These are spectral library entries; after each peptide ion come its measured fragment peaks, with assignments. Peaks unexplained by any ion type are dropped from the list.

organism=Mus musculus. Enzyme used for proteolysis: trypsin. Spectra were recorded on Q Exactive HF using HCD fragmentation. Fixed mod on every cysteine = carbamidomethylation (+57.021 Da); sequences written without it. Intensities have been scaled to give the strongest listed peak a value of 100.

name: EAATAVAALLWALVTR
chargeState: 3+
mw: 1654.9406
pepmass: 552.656
mz: [159.092,173.092,175.120,259.139,276.167,355.161,364.708,371.207,375.235,426.201,488.319,525.269,559.357,596.305,614.314,667.340,685.349,745.436,780.429,798.436,858.520,971.598,1113.680]
intensity: [48,7,17,6,14,7,7,6,23,12,39,13,66,19,11,19,16,100,7,9,34,6,6]
assignment: ["imm(W)","a2","y1","y2-17","y2","b4-18","y6-17^2","int LWA","y3","b5-18","y4","b6-18","y5","b7-18","b7","b8-18","b8","y6","b9-18","b9","y7","y8","y10"]
ID confidence: confident

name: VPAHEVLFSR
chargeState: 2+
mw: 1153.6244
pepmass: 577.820
mz: [84.045,86.097,102.055,110.072,120.081,158.092,169.134,175.119,197.128,209.103,249.099,267.110,306.156,409.219,444.240,479.759,522.303,528.285,534.268,621.374,750.414,887.476,958.515]
intensity: [16,100,20,66,28,30,15,43,20,25,11,9,12,8,81,14,16,83,9,37,58,23,33]
assignment: ["imm(E-18)","imm(L/I)","imm(E)","imm(H)","imm(F)","y1-17","a2","y1","b2","int AH","int HE-18","int HE","int PAH","y3","y7^2","y8^2","y4","y9^2","b5","y5","y6","y7","y8"]
ID confidence: confident

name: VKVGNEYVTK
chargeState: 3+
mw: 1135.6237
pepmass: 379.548
mz: [84.045,84.081,101.108,102.055,129.102,130.086,136.076,147.113,157.098,173.128,201.124,228.170,230.150,235.144,248.160,263.139,271.140,347.229,384.260,400.180,481.275,498.305,510.290,510.770,519.287,610.320,621.325,627.348,639.331,773.384,790.412,793.378,810.396,909.463]
intensity: [11,45,4,16,100,21,66,41,4,3,7,9,14,9,58,5,4,40,4,6,4,3,24,6,14,5,7,12,5,3,4,5,14,6]
assignment: ["imm(E-18)","imm(K-17)","imm(K)","imm(E)","y1-18","y1-17","imm(Y)","y1","int VG","int VT-28","int VT","b2","y2-18","int YV-28","y2","int YV","int VGN","y3","b4","int VGNE","b5-17","b5","y4","y9-17^2","y9^2","b6-17","y5-18","b6","y5","b7-17","b7","y7-17","y7","y8"]
ID confidence: confident